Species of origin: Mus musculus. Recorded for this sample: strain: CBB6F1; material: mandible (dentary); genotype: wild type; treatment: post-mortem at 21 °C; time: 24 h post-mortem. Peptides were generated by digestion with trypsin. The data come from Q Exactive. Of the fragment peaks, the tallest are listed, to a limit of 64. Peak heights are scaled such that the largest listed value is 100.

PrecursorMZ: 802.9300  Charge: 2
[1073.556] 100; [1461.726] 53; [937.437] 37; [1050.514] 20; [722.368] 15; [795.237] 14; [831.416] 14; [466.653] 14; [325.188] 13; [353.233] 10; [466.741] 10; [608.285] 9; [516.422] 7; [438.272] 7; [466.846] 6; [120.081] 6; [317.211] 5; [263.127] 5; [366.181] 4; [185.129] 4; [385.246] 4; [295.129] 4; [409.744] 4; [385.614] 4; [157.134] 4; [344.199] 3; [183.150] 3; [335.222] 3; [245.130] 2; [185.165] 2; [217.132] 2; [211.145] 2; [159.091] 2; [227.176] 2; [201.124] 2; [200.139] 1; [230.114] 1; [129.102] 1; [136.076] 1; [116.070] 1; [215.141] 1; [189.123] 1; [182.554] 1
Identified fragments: none made
Proposed peptide: no reliable match